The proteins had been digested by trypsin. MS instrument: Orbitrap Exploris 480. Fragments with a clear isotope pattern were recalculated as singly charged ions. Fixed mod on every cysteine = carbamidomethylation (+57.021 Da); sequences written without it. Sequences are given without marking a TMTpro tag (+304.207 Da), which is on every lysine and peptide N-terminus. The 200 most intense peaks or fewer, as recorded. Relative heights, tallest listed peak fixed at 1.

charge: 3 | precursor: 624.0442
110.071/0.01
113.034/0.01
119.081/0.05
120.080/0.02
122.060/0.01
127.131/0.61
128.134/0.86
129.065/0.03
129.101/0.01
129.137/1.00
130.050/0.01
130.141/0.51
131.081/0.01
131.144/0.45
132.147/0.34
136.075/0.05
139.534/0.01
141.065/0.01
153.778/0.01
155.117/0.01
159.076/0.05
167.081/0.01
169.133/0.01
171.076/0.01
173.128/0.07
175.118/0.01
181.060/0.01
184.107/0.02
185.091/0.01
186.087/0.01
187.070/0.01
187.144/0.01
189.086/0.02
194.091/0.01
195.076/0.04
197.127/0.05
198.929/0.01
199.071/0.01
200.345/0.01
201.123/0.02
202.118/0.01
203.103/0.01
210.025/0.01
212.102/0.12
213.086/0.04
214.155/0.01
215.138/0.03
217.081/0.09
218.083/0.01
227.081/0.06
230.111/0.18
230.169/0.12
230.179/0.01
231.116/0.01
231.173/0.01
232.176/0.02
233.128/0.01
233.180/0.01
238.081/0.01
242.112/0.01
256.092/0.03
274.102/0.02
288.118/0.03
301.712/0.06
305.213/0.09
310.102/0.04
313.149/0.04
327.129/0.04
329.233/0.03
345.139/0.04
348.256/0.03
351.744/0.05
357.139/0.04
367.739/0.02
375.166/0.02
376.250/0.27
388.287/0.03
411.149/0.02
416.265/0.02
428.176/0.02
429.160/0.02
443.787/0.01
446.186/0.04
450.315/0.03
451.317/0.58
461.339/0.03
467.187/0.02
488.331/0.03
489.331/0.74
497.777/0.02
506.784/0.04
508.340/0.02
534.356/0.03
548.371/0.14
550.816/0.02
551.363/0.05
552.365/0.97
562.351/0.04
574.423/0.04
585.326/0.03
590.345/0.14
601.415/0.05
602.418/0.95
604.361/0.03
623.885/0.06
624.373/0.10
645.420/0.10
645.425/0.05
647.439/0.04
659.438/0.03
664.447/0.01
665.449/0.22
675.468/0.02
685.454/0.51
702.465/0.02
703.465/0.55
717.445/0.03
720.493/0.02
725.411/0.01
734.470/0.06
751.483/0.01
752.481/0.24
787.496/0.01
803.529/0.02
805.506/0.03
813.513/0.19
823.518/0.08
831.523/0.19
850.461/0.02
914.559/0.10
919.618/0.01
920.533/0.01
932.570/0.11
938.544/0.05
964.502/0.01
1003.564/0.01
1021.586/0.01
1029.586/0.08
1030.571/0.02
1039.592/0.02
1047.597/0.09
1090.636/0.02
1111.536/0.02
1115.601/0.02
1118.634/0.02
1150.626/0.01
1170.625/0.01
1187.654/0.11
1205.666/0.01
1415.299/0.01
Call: AILTQTDASLTK
Est. probability: 0.99
Modified residues: only the fixed ones
Molecular formula: C70[13C]14H146N16[15N]4O26
Calculated monoisotopic mass: 1869.1068 Da
Precursor error: +2.1 ppm
Backbone bonds with an ion: 11 of 11
Precursor neutral mass: 1869.111 Da
Peak annotations: 129.137 = reporter ion, 552.365 = y2, 602.418 = b3, 128.134 = reporter ion, 489.331 = b2, 127.131 = reporter ion, 451.317 = y1, 703.465 = b4, 130.141 = reporter ion, 685.454 = b4-H2O, 131.144 = reporter ion, 132.147 = reporter ion, 376.250 = b1, 752.481 = y4, 665.449 = y3, 813.513 = b5-H2O, 831.523 = b5, 230.111 = internal TQ, 212.102 = internal TQ-H2O, 932.570 = b6, 1187.654 = b9-H2O, 914.559 = b6-H2O, 217.081 = internal TD, 305.213 = intact tag, 1047.597 = b7, 1029.586 = b7-H2O, 823.518 = y5, 173.128 = internal SL-CO, 734.470 = y4-H2O, 197.127 = internal LT-H2O, 938.544 = y6, 159.076 = internal AS, 647.439 = y3-H2O, 345.139 = internal QTD, 574.423 = a3, 327.129 = internal QTD-H2O, 446.186 = internal TQTD, 348.256 = a1, 461.339 = a2, 215.138 = internal LT, 288.118 = internal TDA, 256.092 = internal DAS-H2O, 534.356 = y2-H2O, 805.506 = y5-H2O, 274.102 = internal DAS, 1039.592 = y7, 1118.634 = b8, 1090.636 = a8, 367.739 = y4-H2O²⁺, 803.529 = a5, 675.468 = a4, 189.086 = internal TD-CO, 201.123 = internal SL, 1030.571 = b7-NH3, 1021.586 = y7-H2O, 920.533 = y6-H2O, 1205.666 = b9, 187.144 = internal LT-CO, 202.118 = internal TQ-CO, 231.116 = internal TQ iso1, 187.070 = internal DA, 1150.626 = y8-NH3, 141.065 = internal AS-H2O, 199.071 = internal TD-H2O, 218.083 = internal TD iso1, 131.081 = internal AS-CO